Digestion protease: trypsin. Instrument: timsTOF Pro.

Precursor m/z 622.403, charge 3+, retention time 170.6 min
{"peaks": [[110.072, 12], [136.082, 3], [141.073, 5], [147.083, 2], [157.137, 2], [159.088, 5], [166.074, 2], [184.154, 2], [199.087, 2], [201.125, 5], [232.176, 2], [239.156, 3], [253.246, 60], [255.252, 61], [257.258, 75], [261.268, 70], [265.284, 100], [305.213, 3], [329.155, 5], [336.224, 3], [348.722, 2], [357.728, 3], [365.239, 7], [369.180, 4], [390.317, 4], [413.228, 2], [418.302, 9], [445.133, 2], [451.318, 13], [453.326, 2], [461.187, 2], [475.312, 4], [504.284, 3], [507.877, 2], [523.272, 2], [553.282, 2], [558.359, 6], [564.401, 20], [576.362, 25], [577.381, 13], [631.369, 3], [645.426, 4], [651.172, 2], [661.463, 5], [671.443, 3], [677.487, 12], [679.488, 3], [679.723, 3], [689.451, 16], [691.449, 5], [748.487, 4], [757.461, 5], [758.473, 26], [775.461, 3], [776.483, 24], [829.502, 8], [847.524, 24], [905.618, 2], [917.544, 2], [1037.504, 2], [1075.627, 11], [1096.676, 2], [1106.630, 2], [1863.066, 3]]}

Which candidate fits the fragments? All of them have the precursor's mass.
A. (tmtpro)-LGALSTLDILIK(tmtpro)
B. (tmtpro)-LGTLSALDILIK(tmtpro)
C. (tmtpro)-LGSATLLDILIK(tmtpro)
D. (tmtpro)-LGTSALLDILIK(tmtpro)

It's B: (tmtpro)-LGTLSALDILIK(tmtpro).

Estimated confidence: 0.99
Peak annotations: 305.21 -> tag ion; 418.30 -> b1; 451.32 -> y1; 475.31 -> b2; 558.36 -> b3-H2O; 564.40 -> y2; 576.36 -> b3; 645.43 -> y9++; 671.44 -> b4-H2O; 677.49 -> y3; 689.45 -> b4; 748.49 -> a5; 758.47 -> b5-H2O; 776.48 -> b5; 829.50 -> b6-H2O; 847.52 -> b6; 1075.63 -> b8